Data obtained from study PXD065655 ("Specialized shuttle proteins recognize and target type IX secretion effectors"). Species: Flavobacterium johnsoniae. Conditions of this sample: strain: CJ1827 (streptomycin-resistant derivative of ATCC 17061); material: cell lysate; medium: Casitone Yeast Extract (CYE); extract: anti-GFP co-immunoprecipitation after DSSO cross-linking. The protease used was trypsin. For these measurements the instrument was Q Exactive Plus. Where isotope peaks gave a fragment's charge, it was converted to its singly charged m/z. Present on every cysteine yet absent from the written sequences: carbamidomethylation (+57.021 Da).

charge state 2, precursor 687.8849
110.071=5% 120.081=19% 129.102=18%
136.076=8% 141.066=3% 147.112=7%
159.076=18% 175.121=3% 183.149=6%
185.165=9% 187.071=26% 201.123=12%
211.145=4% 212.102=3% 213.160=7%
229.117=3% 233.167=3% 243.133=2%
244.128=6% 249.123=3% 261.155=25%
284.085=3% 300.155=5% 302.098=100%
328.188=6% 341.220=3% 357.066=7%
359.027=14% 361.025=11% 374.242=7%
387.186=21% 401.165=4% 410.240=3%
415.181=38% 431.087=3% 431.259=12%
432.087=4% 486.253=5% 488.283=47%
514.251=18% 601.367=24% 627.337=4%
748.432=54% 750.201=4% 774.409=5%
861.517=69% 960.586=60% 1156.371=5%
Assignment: DADIVLFIGGLNK
Confidence: 0.99
Alternatives: none
Modified residues: none; Elemental formula: C63H103N15O19; Precursor mass error: -0.2 ppm; Explained intensity: 87%; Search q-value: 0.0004; Neutral mass: 1373.755 Da; Order not shown by the fragments: D1-A2
What each peak is: 120.081 -> F immonium, 129.102 -> y(1)-H2O, 147.112 -> y(1), 159.076 -> a(2), 185.165 -> internal IV-CO, 187.071 -> b(2), 201.123 -> internal DI-CO, 213.160 -> internal IV, 229.117 -> internal DI, 244.128 -> y(2)-NH3, 261.155 -> y(2), 284.085 -> b(3)-H2O, 300.155 -> internal ADI, 302.098 -> b(3), 328.188 -> internal DIV, 341.220 -> internal IGGL, 374.242 -> y(3), 387.186 -> a(4), 415.181 -> b(4), 431.259 -> y(4), 486.253 -> a(5), 488.283 -> y(5), 514.251 -> b(5), 601.367 -> y(6), 627.337 -> b(6), 748.432 -> y(7), 774.409 -> b(7), 861.517 -> y(8), 960.586 -> y(9)